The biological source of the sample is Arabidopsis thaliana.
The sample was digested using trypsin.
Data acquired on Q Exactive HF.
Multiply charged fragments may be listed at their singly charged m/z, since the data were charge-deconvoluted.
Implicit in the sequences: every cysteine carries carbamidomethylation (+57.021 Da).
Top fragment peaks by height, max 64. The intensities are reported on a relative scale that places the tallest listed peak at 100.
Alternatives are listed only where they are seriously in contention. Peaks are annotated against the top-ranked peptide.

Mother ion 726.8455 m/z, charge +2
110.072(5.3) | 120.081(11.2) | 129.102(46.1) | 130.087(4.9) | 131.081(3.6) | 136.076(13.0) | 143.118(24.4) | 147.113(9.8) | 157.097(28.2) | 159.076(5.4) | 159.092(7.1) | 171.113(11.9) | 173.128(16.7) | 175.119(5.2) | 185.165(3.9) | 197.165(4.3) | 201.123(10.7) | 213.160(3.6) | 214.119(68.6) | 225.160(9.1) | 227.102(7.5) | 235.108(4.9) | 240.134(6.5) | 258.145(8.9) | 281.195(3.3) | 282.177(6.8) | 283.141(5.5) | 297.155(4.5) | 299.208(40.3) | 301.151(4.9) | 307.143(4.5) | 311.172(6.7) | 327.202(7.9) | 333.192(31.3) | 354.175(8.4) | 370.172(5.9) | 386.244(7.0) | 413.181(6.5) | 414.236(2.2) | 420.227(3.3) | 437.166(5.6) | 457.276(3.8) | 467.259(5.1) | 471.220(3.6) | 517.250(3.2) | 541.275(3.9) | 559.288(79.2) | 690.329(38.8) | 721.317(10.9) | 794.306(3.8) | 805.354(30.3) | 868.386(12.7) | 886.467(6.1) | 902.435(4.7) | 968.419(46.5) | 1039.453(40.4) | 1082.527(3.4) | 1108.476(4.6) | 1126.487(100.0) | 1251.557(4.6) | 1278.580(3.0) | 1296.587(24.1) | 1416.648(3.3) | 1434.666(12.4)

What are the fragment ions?
147.11 (y1) | 333.19 (y2) | 559.29 (y4) | 690.33 (y5) | 805.35 (y6) | 968.42 (y7) | 1039.45 (y8) | 1126.49 (y9) | 1296.59 (y11) | 157.10 (b2) | 214.12 (b3) | 327.20 (b4) | 414.24 (b5) | 130.09 (y1-NH3) | 541.28 (y4-H2O) | 1108.48 (y9-H2O) | 1278.58 (y11-H2O) | 467.26 (b6-H2O) | 129.10 (a2) | 299.21 (a4) | 131.08 (internal SA-CO) | 143.12 (internal GL-CO) | 159.08 (internal SA) | 171.11 (internal GL) | 173.13 (internal LS-CO) | 201.12 (internal LS) | 227.10 (internal PE) | 235.11 (internal AY) | 240.13 (internal GLS-H2O) | 258.15 (internal GLS) | 413.18 (internal PEW) | 437.17 (internal SAYD) | 136.08 (Y immonium) | 159.09 (W immonium)

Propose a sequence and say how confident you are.
GVGLSAYDMPEWK
Estimated confidence: 99%
Other possibilities: none

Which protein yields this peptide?
Probable pre-mRNA-splicing factor ATP-dependent RNA helicase DEAH5 (At3g26560, Q38953), residues 478 to 490; number of other genes with the same peptide: 2.

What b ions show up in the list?
b2, b3, b4 and b5.